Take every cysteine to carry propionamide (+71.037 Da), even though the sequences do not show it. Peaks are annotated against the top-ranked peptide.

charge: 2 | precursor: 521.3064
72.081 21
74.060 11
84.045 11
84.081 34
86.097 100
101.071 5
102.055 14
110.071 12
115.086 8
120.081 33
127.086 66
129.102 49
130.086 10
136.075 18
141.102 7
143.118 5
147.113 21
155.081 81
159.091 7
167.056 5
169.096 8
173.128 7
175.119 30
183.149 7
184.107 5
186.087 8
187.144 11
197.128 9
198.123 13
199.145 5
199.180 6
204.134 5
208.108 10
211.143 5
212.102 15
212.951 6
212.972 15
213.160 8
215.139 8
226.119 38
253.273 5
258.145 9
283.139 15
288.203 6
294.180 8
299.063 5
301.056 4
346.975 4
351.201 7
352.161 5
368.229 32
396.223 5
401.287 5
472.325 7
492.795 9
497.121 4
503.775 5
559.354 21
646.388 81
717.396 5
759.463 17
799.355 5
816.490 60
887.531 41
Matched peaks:
175.119	y1 +R
288.203	y2 +L
401.287	y3 +L
472.325	y4 +A
559.354	y5 +S
646.388	y6 +S
816.490	y8 +GL
887.531	y9 +A
492.795	y10++ +P
155.081	b2 +GP
226.119	b3 +A
283.139	b4 +G
396.223	b5 +L
208.108	b3-H2O
127.086	a2
198.123	a3
368.229	a5
141.102	internal PA-CO
169.096	internal PA
258.145	internal GLS
86.097	L/I immonium
Interpretation: GPAGLSSALLR (99%)
Modified residues: none
Molecular formula: C45H80N14O14
Precursor error: +0.4 ppm
Matched intensity: 58%
Backbone bonds with an ion: 10 of 10
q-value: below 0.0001
Source protein: Succinate-semialdehyde dehydrogenase (ALDH5A1, A0AAA9TXM1)
Taxon: Bos taurus

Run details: The sample under study is from Bos taurus. Sample details: strain: German Holstein; material: kidney cortex and medulla; medium: total mixed ration, 15% crude protein. The proteins were cleaved with trypsin. The experiment used Q Exactive HF as its mass spectrometer.